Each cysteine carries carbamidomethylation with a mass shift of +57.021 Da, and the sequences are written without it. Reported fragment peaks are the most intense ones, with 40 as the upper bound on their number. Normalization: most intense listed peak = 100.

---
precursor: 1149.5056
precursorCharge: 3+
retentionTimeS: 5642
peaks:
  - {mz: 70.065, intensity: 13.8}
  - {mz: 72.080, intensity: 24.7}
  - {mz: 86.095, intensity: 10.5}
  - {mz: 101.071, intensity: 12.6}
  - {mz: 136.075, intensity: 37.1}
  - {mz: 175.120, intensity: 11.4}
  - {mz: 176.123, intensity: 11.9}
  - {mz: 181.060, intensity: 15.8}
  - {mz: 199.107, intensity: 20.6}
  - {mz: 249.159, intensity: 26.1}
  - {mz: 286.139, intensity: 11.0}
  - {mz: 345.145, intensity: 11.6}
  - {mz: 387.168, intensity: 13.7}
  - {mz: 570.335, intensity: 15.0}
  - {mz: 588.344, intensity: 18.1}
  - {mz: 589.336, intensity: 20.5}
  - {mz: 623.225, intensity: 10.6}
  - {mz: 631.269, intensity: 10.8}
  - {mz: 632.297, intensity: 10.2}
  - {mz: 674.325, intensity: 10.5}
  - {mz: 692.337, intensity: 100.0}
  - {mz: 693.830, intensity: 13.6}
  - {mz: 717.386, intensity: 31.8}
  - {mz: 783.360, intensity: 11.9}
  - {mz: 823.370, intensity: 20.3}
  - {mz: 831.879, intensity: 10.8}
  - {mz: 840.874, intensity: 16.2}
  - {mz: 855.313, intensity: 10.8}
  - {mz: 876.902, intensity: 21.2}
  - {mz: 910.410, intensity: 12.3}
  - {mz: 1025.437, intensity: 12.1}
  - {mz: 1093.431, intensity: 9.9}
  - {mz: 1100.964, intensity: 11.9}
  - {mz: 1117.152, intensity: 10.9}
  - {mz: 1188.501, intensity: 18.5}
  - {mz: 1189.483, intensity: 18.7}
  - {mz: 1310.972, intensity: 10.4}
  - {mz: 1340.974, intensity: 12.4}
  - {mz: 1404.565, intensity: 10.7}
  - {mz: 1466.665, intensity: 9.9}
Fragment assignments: imm P = 70.065 | imm V = 72.080 | imm L/I = 86.095 | imm Q = 101.071 | imm Y = 136.075 | y1 = 175.120 | internal-PT = 199.107 | a2 = 249.159 | internal-VDA = 286.139 | b5-H2O = 570.335 | b5 = 588.344 | y6-H2O = 674.325 | y6 = 692.337 | b6 = 717.386 | y7 = 823.370 | y8 = 910.410 | y9 = 1025.437 | y10 = 1188.501 | y12 = 1404.565 | b13 = 1466.665
Sequence: YLPTLETGDNQSFVDAYQSEYDSMPDSFAR (confidence 90%)
Formula: C151H216N36O55S | Monoisotopic mass: 3445.4932 Da | Mass error: +0.5 ppm | Intensity explained: 62% | Bond coverage: 10 of 29 | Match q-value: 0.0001 | Measured neutral mass: 3445.495 Da | Stretches of unproven order: Y1-L5, T7-F13, V14-Q18, S19-E20, P25-A29

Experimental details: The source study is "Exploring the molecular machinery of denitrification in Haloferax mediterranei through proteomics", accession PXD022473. The analysed material came from Haloferax mediterranei ATCC 33500. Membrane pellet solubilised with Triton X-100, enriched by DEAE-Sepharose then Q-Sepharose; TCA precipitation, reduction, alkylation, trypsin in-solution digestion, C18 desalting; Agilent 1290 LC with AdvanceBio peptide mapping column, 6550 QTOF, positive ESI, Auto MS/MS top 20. Recorded for this sample: strain: R-4 (ATCC 33500); material: membrane fraction (detergent micelles); genotype: wild type; treatment: anaerobic with 50 mM nitrate (denitrifying); time: 6 days anaerobic incubation; medium: 20% salt water with 0.5% yeast extract; extract: Triton X-100 solubilised membrane proteins; method: reversed-phase peptide LC, positive ESI QTOF, Auto MS/MS. Peptides were produced with trypsin as the protease. Frag. method: CID.